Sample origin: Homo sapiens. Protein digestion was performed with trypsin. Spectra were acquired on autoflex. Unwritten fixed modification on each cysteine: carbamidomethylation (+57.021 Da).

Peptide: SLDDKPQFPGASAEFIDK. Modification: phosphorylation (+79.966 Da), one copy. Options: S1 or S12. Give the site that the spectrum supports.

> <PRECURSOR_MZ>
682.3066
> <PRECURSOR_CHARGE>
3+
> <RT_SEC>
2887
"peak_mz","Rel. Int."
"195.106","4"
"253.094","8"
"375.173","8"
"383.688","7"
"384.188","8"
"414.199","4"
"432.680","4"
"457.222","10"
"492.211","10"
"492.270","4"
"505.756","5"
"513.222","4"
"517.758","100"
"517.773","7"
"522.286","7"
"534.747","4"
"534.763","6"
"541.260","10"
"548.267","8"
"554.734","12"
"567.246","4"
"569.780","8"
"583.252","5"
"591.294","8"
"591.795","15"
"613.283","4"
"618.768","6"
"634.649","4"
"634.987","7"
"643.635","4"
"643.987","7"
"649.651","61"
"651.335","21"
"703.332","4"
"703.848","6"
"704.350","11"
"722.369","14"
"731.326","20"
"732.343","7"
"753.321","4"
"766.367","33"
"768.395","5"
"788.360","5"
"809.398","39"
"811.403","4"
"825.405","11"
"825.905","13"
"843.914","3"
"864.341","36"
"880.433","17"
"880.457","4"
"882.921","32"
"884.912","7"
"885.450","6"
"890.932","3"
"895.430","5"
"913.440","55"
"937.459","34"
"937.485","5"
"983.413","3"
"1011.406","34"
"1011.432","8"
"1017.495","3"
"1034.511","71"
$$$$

The fragment evidence, y10++ at 517.758, y7 at 809.398 and y10 at 1034.511, agrees with S1 but not with S12. Site = S1; peptide = S(+79.97)LDDKPQFPGASAEFIDK.

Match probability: 99%
Labelled peaks:
  253.094 a2
  383.688 b7-H3PO4++
  384.188 int PGASA
  432.680 b7++
  457.222 b8-H3PO4++
  505.756 b9-H3PO4++
  517.758 y10++
  522.286 y4
  541.260 b5-H3PO4
  554.734 b9++
  569.780 b11-H3PO4++
  583.252 b10++
  591.294 y11++
  618.768 b11++
  649.651 precursor-H3PO4+++
  651.335 y5
  703.848 y13++
  704.350 y6-H2O
  722.369 y6
  753.321 b14-H2O++
  766.367 b7-H3PO4
  809.398 y7
  825.405 y15++
  825.905 y15++ isotope
  864.341 b7
  880.433 y8
  882.921 y16++
  913.440 b8-H3PO4
  937.459 y9
  983.413 a8
  1011.406 b8
  1017.495 y10-NH3
  1034.511 y10